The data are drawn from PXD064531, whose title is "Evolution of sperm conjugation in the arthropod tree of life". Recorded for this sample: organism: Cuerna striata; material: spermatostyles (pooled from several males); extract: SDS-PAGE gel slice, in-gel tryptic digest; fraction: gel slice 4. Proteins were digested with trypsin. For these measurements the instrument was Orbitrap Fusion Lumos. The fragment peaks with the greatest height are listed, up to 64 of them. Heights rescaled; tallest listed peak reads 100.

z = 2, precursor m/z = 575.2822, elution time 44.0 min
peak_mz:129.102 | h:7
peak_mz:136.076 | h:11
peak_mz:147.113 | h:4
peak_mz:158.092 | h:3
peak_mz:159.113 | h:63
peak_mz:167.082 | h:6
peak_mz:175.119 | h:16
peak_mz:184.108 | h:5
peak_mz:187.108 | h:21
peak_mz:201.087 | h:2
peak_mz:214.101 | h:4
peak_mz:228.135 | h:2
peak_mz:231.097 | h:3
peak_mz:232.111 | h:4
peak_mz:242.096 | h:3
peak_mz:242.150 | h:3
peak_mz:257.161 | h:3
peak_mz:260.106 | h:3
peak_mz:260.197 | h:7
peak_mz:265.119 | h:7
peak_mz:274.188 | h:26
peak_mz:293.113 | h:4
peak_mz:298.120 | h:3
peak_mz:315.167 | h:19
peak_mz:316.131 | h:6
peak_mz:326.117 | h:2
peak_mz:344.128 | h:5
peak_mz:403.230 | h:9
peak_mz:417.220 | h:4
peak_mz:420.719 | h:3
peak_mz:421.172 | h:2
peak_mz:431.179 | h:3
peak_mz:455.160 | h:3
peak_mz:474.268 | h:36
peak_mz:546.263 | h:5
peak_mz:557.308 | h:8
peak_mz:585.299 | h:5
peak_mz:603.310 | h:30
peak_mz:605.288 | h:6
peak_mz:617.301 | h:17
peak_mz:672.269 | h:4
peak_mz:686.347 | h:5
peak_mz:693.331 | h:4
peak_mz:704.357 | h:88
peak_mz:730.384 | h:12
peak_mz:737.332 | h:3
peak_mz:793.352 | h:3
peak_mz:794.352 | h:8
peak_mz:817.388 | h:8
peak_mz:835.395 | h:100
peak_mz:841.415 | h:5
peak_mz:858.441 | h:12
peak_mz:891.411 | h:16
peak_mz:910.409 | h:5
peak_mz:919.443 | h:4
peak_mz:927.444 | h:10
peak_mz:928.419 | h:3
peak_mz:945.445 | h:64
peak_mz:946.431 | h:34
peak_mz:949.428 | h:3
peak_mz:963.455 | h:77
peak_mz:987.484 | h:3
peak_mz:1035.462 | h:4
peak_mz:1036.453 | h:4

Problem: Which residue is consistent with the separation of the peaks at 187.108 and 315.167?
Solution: Gap 128.059: glutamine (Q), residue mass 128.059.

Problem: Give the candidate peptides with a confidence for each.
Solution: SVQMTEAEVR
Conf.: 99%

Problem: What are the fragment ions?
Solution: 158.092 is y_1-NH3, 159.113 is a_2, 175.119 is y_1, 187.108 is b_2, 201.087 is internal EA, 228.135 is internal VQ, 231.097 is internal TE, 232.111 is internal QM-CO, 257.161 is y_2-NH3, 260.106 is internal QM, 274.188 is y_2, 315.167 is b_3, 403.230 is y_3, 431.179 is internal TEAE, 474.268 is y_4, 585.299 is y_5-H2O, 603.310 is y_5, 686.347 is y_6-H2O, 704.357 is y_6, 817.388 is y_7-H2O, 835.395 is y_7, 945.445 is y_8-H2O, 946.431 is y_8-NH3, 963.455 is y_8

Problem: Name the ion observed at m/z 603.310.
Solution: m/z 603.310 is y_5: the last 5 residues (EAEVR), charge 1+.